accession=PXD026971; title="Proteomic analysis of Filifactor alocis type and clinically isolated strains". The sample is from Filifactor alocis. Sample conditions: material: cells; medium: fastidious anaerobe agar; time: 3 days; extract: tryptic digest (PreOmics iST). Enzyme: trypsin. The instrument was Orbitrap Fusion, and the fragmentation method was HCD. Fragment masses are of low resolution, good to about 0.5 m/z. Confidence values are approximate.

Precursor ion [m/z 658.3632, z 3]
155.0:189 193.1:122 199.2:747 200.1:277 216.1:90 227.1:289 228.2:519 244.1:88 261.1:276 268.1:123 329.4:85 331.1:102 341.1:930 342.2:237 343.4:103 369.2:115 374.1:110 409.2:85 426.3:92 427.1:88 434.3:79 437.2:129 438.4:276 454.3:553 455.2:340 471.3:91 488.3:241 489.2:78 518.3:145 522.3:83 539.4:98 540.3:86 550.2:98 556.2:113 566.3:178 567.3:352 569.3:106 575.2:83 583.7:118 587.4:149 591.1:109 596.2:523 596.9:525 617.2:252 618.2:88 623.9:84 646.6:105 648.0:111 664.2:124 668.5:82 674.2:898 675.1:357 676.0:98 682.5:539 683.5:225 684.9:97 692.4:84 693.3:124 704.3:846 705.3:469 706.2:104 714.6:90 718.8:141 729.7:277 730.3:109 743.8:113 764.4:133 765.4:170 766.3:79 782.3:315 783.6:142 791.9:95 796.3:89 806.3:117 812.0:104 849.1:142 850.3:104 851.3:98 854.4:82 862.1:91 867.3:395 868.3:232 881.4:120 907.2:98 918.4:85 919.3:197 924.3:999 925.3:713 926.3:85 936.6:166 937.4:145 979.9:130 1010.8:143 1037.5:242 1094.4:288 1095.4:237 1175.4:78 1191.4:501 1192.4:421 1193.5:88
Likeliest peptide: LINLINTPGLGYSENLNK (99%)
Error: +2.4 ppm | Protein match: Glutaconate CoA-transferase subunit A (gctA, D6GTN1) | Protein positions: 300-317 | Order taken from the database: N6-T7, P8-G9, N17-K18
Fragment assignments:
924.3 y8
341.1 b3
704.3 y6
199.2 a2
925.3 y8 M+1
454.3 b4
596.2 y11^2
1191.4 y11
705.3 y6 M+1
1192.4 y11 M+1
867.3 y7
567.3 b5
782.3 b7
227.1 b2
261.1 y2
617.2 y5
1037.5 y9
488.3 y4
868.3 y7 M+1
765.4 b7-NH3
936.6 b9
764.4 b7-H2O
437.2 b4-NH3
374.1 y3
550.2 b5-NH3
244.1 y2-NH3
618.2 y5 M+1
918.4 b9-H2O
766.3 b7-NH3 M+1
434.3 y7^2
489.2 y4 M+1